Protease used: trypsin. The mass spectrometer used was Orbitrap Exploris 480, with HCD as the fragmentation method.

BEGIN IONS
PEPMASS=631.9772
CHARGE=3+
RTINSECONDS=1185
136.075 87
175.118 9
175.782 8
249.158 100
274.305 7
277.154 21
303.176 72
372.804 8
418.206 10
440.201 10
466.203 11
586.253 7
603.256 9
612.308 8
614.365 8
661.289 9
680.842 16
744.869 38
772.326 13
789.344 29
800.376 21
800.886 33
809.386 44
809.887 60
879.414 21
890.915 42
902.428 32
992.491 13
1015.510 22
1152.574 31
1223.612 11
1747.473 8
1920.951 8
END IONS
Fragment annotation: 175.118 is y1; 303.176 is y2; 418.206 is y3; 661.289 is y5; 789.344 is y6; 902.428 is y7; 1015.510 is y8; 1152.574 is y9; 1223.612 is y10; 612.308 is y10++; 680.842 is y11++; 744.869 is y13++; 809.386 is y14++; 890.915 is y15++; 277.154 is b2; 879.414 is b8; 440.201 is b8++; 992.491 is b9; 772.326 is y6-NH3; 800.376 is y14-H2O++; 800.886 is y14-NH3++; 249.158 is a2; 136.075 is imm. Y; 809.887 is y14++ 13C
Leading candidate: LYEGAHAHILQNEDQR (confident, 99%)
PTMs: none
Molecular formula: C81H124N26O27
Theoretical neutral mass: 1892.9129 Da
Error: -1.7 ppm
Cleavages seen: 13 of 15
Neutral mass: 1892.910 Da